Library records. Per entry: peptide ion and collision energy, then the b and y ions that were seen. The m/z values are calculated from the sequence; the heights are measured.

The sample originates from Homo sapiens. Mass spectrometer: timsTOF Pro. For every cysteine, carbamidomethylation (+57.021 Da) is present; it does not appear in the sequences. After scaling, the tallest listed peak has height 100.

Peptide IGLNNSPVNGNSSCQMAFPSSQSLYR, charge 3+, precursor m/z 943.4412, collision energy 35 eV
338.182; I=26 (y2)
398.240; I=12 (b4)
469.241; I=100 (y8++)
512.283; I=18 (b5)
538.298; I=24 (y4)
542.775; I=32 (y9++)
599.315; I=39 (b6)
666.357; I=34 (y5)
696.367; I=44 (b7)
753.389; I=17 (y6)
787.858; I=27 (y13++)
795.436; I=56 (b8)
840.421; I=27 (y7)
909.479; I=26 (b9)
937.474; I=40 (y8)
960.422; I=27 (y17++)
1080.543; I=15 (b11)
1084.542; I=24 (y9)
1155.579; I=20 (y10)
1167.575; I=30 (b12)
1254.607; I=27 (b13)
1273.063; I=14 (y23++)
1286.620; I=23 (y11)
1414.678; I=3 (y12)
1542.697; I=10 (b15)

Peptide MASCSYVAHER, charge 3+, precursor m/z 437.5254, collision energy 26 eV
304.162; I=45 (y2)
387.698; I=69 (y6++)
431.214; I=36 (y7++)
441.220; I=30 (y3)
511.230; I=49 (y8++)
512.258; I=100 (y4)
611.326; I=52 (y5)
774.389; I=31 (y6)
861.421; I=36 (y7)
1108.484; I=30 (y9)

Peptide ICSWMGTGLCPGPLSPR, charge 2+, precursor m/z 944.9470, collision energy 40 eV
272.172; I=58 (y2)
274.122; I=100 (b2)
359.204; I=95 (y3)
547.233; I=64 (b4)
569.341; I=48 (y5)
678.274; I=14 (b5)
723.415; I=70 (y7)
735.295; I=43 (b6)
836.343; I=33 (b7)
883.445; I=18 (y8)
996.530; I=64 (y9)
1053.551; I=52 (y10)
1166.479; I=7 (b10)
1211.620; I=49 (y12)
1342.661; I=42 (y13)
1615.772; I=14 (y15)

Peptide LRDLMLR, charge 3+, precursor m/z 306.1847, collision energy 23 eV
270.192; I=77 (b2)
288.203; I=60 (y2)
385.219; I=100 (b3)
402.231; I=61 (y6++)
419.243; I=59 (y3)
498.303; I=63 (b4)
532.328; I=16 (y4)